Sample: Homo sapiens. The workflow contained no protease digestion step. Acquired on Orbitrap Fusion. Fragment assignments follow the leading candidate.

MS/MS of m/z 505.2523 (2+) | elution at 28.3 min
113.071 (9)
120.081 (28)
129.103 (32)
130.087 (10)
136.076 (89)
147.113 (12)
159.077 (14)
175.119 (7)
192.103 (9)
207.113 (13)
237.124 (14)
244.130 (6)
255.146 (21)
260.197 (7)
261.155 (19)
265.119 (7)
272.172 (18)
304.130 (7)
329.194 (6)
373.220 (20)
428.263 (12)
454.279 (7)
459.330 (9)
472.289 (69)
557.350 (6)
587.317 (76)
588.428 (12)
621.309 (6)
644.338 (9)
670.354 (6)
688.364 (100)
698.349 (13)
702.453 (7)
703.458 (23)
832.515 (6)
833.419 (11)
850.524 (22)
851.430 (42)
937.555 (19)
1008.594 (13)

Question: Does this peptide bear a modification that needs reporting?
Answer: Nope.

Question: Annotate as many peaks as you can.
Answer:
m/z 175.12: y1 +R
m/z 272.17: y2 +P
m/z 373.22: y3 +T
m/z 472.29: y4 +V
m/z 587.32: y5 +D
m/z 688.36: y6 +T
m/z 851.43: y7 +Y
m/z 159.08: b2 +GT
m/z 255.15: y2-17
m/z 454.28: y4-18
m/z 670.35: y6-18
m/z 833.42: y7-18
m/z 304.13: b3-18
m/z 237.12: int(TY-28)
m/z 265.12: int(TY)
m/z 136.08: imm Y

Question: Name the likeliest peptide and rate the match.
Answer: GTYTDVTPR
Confidence in the match: 99%

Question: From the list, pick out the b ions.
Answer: b2.

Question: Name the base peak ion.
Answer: The peak at m/z 688.364 belongs to y6, i.e. the last 6 residues (TDVTPR), charge 1+.

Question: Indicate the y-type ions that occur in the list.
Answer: y1, y2, y3, y4, y5, y6 and y7.

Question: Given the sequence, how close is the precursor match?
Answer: Expected m/z 505.2511; deviation +2.4 ppm.